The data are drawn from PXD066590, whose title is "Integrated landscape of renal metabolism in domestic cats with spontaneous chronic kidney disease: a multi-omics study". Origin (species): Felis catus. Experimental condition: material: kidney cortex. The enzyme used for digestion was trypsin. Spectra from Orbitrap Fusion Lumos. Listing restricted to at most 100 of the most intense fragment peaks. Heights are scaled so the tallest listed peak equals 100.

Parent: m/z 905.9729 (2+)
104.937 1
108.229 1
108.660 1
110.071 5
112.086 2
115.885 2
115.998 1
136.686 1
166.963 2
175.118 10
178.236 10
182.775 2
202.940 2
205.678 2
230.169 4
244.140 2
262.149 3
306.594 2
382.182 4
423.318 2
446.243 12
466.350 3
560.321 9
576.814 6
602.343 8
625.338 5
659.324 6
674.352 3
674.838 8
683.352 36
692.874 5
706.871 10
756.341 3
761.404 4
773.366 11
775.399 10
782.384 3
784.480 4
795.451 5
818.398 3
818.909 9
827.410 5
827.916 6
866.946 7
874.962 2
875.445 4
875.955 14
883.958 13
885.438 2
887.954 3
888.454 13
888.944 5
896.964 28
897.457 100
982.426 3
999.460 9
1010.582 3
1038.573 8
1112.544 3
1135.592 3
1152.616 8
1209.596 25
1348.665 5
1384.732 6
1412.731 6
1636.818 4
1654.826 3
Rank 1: [TMT6plex]-TDRPLPENPYHSR
Confidence: very high
Mods: a TMT 6/10/11-plex tag on the N-terminus
Chemical formula: C76[13C]4H124N23[15N]O24
Calculated monoisotopic mass: 1809.9325 Da
Bond coverage: 10 of 12
Order not shown by the fragments: T1-D2, P6-E7
Fragment annotation: p-NH3 2+ 897.457 | y(11) 2+ 683.352 | p-H2O 2+ 896.964 | y(10) 1209.596 | b(2) 446.243 | y(6) 773.366 | y(1) 175.118 | b(11) 2+ 775.399 | b(10) 2+ 706.871 | y(8) 999.460 | b(12) 2+ 818.909 | b(7) 1038.573 | b(8) 1152.616 | b(3) 602.343 | y(11)-NH3 2+ 674.838 | y(5) 659.324 | b(10) 1412.731 | b(8) 2+ 576.814 | a(10) 1384.732 | b(9) 2+ 625.338 | imm. H 110.071 | y(11)-NH3 1348.665 | b(5)-NH3 795.451 | y(3)-NH3 382.182 | intact tag 230.169 | b(12) 1636.818 | b(8)-NH3 1135.592 | y(2) 262.149 | y(11)-H2O 2+ 674.352 | y(8)-NH3 982.426 | y(6)-NH3 756.341 | a(7) 1010.582 | y(9) 1112.544 | y(2)-H2O 244.140 | imm. R-NH3 112.086